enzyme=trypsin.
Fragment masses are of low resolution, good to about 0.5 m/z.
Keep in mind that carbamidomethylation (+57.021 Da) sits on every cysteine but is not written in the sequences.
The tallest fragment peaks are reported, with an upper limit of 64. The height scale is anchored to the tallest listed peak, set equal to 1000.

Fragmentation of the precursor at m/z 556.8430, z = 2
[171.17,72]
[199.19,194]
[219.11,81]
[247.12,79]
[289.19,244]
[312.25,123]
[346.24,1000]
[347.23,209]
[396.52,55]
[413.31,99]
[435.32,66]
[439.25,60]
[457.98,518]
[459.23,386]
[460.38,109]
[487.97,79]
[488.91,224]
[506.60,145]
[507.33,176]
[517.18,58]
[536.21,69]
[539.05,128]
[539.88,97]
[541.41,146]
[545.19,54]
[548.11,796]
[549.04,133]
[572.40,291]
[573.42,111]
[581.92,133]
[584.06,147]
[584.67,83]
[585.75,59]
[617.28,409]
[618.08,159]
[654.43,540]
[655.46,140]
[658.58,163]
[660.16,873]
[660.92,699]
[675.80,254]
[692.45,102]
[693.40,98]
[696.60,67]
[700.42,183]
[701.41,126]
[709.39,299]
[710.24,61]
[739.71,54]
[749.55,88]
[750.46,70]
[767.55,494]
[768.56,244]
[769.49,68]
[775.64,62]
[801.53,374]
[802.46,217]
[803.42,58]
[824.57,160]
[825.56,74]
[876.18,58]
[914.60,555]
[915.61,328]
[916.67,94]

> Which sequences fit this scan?
VVLTQLLGGGR, 99%

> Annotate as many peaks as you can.
171.17 -> a2, 199.19 -> b2, 289.19 -> y3, 312.25 -> b3, 346.24 -> y4, 413.31 -> b4, 457.98 -> y9 2+, 507.33 -> y10 2+, 541.41 -> b5, 548.11 -> precursor-H2O 2+, 572.40 -> y6, 573.42 -> y6 isotope, 654.43 -> b6, 655.46 -> b6 isotope, 700.42 -> y7, 749.55 -> b7-H2O, 767.55 -> b7, 768.56 -> b7 isotope, 801.53 -> y8, 802.46 -> y8 isotope, 824.57 -> b8, 825.56 -> b8 isotope, 914.60 -> y9, 915.61 -> y9 isotope

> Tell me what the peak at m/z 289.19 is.
At m/z 289.19 the ion is y3, which denotes the last 3 residues (GGR), charge 1+.

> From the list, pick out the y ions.
y3, y4, y6, y7, y8, y9 and y10.